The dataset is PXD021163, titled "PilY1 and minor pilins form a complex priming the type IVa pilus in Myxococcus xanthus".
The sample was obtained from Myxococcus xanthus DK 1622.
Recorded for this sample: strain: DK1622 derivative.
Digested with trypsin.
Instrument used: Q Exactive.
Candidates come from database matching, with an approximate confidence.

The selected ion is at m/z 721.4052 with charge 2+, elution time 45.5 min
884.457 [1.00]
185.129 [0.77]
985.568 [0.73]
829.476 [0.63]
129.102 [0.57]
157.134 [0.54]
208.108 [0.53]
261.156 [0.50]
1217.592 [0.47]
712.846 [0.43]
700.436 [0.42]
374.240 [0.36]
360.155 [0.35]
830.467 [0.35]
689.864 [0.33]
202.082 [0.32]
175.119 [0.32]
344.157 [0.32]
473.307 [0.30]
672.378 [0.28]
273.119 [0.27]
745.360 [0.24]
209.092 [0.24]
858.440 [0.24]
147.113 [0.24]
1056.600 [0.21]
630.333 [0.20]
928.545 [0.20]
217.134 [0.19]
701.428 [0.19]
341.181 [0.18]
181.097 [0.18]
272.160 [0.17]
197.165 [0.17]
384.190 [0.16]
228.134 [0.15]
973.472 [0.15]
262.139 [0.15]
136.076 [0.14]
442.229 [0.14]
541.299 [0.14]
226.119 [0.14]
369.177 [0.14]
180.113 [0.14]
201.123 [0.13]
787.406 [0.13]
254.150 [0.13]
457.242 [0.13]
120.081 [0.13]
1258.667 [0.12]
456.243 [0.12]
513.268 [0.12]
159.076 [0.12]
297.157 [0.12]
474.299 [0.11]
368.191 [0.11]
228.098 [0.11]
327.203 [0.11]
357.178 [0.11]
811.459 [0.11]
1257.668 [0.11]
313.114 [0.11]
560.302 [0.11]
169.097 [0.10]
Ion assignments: 129.102 -> y1-H2O+ | 147.113 -> y1+ | 157.134 -> a2+ | 185.129 -> b2+ | 228.134 -> AGV internal | 254.150 -> b3-H2O+ | 261.156 -> y2+ | 272.160 -> b3+ | 273.119 -> ASN internal | 327.203 -> VIN internal | 344.157 -> ASNA internal | 357.178 -> AGVE internal | 368.191 -> b4-H2O+ | 369.177 -> b4-NH3+ | 374.240 -> y3+ | 457.242 -> b5+ | 473.307 -> y4+ | 700.436 -> y7+ | 811.459 -> y8-H2O+ | 829.476 -> y8+ | 928.545 -> y9+ | 985.568 -> y10+ | 1056.600 -> y11+ | 1257.668 -> y13+ | 1258.667 -> y13+ 13C
Likeliest peptide: IASNAGVEGAVVINK, 0.99
Formula: C62H108N18O21
Theoretical neutral mass: 1440.7936 Da
Error: +1.5 ppm
Cleavages seen: 11 of 14
From protein: Chaperonin GroEL 1 (groEL1, Q1D3Y5)
Precursor neutral mass: 1440.796 Da
Order not shown by the fragments: I1-A2, G9-V11
Further peaks fit a co-eluting peptide: QPPFDLDAQQQR/2 at m/z 721.86, with 175.119 -> y1+ | 226.119 -> b2+ | 630.333 -> y5+ | 745.360 -> y6+ | 858.440 -> y7+ | 973.472 -> y8+ | 1217.592 -> y10+